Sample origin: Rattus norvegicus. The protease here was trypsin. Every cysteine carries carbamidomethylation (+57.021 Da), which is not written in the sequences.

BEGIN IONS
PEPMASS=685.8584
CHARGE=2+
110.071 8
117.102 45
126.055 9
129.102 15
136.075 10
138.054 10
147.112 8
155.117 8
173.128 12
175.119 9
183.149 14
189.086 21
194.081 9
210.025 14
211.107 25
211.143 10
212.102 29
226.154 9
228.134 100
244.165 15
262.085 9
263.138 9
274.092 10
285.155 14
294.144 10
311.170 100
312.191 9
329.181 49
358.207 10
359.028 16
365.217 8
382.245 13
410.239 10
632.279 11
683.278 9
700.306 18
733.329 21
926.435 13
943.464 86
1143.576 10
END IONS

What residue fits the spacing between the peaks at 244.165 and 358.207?
Here the gap is 114.042, a match for asparagine (N) with its residue mass of 114.043.

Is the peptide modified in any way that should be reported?
None.

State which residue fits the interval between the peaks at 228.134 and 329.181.
A gap of 101.047 fits threonine (T), residue mass 101.048.

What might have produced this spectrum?
VQTVPLTCNNPK, almost certain

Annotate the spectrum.
311.170,b(3)-H2O
228.134,b(2)
943.464,y(8)
329.181,b(3)
212.102,internal-NP
211.107,b(2)-NH3
733.329,y(6)
700.306,internal-PLTCNN
129.102,y(1)-H2O
244.165,y(2)
183.149,internal-PL-CO
926.435,y(8)-NH3
632.279,y(5)
211.143,internal-PL
410.239,b(4)-H2O
1143.576,y(10)
358.207,y(3)
262.085,internal-TC
226.154,y(2)-H2O
312.191,internal-PLT
147.112,y(1)

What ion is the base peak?
At m/z 311.170: b(3)-H2O, corresponding to the first 3 residues (VQT), charge 1+ after loss of water.

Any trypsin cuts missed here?
Missed cleavages: none.

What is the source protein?
Alpha-1-inhibitor 3 (A1i3, P14046), residues 1348 to 1359 (shared; other genes: 4).

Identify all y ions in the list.
y1, y2, y3, y5, y6, y8 and y10.